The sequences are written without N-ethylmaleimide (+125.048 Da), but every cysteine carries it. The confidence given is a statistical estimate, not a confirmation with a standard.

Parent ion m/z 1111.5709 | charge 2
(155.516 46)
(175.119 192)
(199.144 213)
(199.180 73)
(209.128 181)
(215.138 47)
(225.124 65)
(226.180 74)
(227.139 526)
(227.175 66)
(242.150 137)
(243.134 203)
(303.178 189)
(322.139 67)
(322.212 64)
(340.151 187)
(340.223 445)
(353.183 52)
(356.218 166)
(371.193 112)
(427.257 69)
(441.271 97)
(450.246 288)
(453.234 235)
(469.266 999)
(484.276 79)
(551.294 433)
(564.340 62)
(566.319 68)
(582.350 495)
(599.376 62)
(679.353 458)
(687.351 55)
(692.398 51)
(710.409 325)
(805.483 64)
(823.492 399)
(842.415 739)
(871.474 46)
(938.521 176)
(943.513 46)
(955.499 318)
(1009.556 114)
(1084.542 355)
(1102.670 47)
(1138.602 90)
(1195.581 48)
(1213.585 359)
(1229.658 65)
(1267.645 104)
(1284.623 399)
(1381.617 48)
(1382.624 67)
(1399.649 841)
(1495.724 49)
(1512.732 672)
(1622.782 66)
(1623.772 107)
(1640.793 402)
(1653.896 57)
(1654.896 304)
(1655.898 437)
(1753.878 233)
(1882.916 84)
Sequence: [Acetyl]-ALLELQLDAEELYQTFQR
Estimated probability: 70%
Peak labels:
ion	m/z
y1	175.12
a2	199.14
int LL-CO	199.18
b2-H2O	209.13
int LE-CO	215.14
int LE-H2O	225.12
b2	227.14
int LL	227.18
int LQ	242.15
int LE	243.13
y2	303.18
b3-H2O	322.21
b3	340.22
int ELQ-H2O	353.18
int LLE	356.22
int ELQ	371.19
a4	441.27
y3	450.25
b4	469.27
int LELQ	484.28
y4	551.29
b5-H2O	564.34
b5	582.35
y5	679.35
b6-H2O	692.40
b6	710.41
b7-H2O	805.48
b7	823.49
y6	842.42
b8	938.52
y7	955.50
b9	1009.56
y8	1084.54
b10	1138.60
y9-H2O	1195.58
y9	1213.59
b11	1267.65
y10	1284.62
y11-NH3	1382.62
y11	1399.65
y12	1512.73
y13-H2O	1622.78
y13-NH3	1623.77
y13	1640.79
y14	1753.88
y15	1882.92

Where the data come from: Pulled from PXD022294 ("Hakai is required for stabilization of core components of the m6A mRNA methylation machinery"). The biological material was derived from Drosophila melanogaster. Sample conditions: strain: S2R+; material: cells; genotype: control knockdown (lacZ dsRNA). Proteins were digested with trypsin. Acquisition: HCD on Q Exactive Plus.